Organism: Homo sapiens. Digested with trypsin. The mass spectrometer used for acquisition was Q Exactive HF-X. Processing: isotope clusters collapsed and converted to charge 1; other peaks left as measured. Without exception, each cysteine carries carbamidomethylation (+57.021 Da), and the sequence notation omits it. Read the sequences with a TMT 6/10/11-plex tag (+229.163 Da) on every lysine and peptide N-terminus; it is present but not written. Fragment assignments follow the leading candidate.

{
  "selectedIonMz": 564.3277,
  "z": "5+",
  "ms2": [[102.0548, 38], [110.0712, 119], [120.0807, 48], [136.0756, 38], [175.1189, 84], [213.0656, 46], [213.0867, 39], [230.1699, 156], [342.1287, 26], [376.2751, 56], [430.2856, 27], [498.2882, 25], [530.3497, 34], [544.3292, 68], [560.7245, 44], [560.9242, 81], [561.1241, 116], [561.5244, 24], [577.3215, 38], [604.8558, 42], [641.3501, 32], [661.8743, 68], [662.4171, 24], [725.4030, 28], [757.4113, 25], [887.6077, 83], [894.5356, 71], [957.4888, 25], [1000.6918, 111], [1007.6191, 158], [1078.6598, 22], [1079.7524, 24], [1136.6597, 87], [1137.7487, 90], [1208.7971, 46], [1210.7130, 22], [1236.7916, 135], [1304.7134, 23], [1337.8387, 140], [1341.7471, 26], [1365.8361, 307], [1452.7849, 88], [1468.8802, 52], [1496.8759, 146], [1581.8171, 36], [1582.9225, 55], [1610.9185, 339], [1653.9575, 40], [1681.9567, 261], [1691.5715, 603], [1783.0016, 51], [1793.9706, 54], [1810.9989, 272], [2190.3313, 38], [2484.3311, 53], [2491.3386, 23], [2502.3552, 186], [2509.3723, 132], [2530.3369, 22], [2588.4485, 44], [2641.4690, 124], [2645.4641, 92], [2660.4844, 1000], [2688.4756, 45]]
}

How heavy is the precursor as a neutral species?
Evaluating 5 × (m/z − 1.00728) gives 2816.602 Da.

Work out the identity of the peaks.
102.0548: immonium E; 120.0807: immonium F; 136.0756: immonium Y; 175.1189: y1; 230.1699: intact tag; 560.7245: precursor-H2O⁵⁺; 560.9242: precursor-NH3⁵⁺; 561.1241: precursor-NH3⁵⁺ M+1; 662.4171: y3-NH3; 894.5356: y5; 1007.6191: y6; 1079.7524: a3; 1136.6597: y7; 1208.7971: a4; 1236.7916: b4; 1304.7134: y9-NH3; 1337.8387: a5; 1365.8361: b5; 1452.7849: y10; 1468.8802: a6; 1496.8759: b6; 1581.8171: y11; 1582.9225: a7; 1610.9185: b7; 1653.9575: a8; 1681.9567: b8; 1783.0016: a9; 1793.9706: b9-NH3; 1810.9989: b9

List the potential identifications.
KKYEEMNAEISQFKR 99%

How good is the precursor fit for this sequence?
Referenced to the computed m/z of 564.3279, the error is -0.3 ppm.

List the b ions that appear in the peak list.
b4, b5, b6, b7, b8 and b9.

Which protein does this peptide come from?
Guanylate-binding protein 6 (GBP6, Q6ZN66), residues 566 to 580.

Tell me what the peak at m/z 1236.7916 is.
Ion: b4. m/z: 1236.7916. Corresponds to the first 4 residues (KKYE), charge 1+.